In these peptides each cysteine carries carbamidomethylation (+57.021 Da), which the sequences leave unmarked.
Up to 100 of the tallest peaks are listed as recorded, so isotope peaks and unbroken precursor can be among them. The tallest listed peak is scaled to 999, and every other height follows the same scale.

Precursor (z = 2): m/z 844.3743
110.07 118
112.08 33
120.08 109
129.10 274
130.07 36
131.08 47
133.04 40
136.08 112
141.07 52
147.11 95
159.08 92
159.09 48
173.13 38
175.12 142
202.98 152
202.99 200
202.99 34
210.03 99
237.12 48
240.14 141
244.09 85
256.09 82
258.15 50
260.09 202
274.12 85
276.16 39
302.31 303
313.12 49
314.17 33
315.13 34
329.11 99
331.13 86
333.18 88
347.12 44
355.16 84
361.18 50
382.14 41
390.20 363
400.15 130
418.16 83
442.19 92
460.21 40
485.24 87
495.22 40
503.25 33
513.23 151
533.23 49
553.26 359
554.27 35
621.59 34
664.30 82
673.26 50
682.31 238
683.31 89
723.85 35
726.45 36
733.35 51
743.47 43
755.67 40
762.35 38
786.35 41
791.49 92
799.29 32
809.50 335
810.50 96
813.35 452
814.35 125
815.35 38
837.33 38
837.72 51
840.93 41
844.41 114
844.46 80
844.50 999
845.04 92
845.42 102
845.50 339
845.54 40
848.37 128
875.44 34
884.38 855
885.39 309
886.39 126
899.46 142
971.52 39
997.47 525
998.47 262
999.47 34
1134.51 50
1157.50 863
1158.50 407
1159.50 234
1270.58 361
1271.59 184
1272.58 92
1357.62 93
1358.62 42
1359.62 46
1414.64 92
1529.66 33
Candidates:
1. ASDGSLCLAMEYGGEK (99%)
Mods: only the fixed ones
Calculated mass: 1686.7229 Da
Error: +6.6 ppm
Intensity explained: 61%
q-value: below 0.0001
Source protein: PBK protein (PBK, A6QQX0)
Neutral mass: 1686.734 Da
Explained peaks:
147.11: y1
276.16: y2
333.18: y3
390.20: y4
553.26: y5
682.31: y6
813.35: y7
884.38: y8
997.47: y9
1157.50: y10
1270.58: y11
1357.62: y12
1414.64: y13
1529.66: y14
159.08: b2
331.13: b4
418.16: b5
129.10: y1-18
258.15: y2-18
664.30: y6-18
141.07: b2-18
256.09: b3-18
313.12: b4-18
400.15: b5-18
513.23: b6-18
673.26: b7-18
786.35: b8-18
131.08: a2
244.09: GGE internal
260.09: SDG internal
274.12: LC internal
347.12: SDGS internal
133.04: Imm-C(cam)
136.08: Imm-Y
554.27: y5 M+1
683.31: y6 M+1
814.35: y7 M+1
815.35: y7 M+2
885.39: y8 M+1
886.39: y8 M+2
998.47: y9 M+1
999.47: y9 M+2
1158.50: y10 M+1
1159.50: y10 M+2
1271.59: y11 M+1
1272.58: y11 M+2
1358.62: y12 M+1
1359.62: y12 M+2

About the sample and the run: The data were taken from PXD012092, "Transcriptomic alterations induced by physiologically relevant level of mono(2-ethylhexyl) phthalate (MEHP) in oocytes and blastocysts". The material is from Bos taurus. Sample details: material: in vitro matured oocytes (pool of 200). The sample was digested using trypsin. Data were collected on Q Exactive.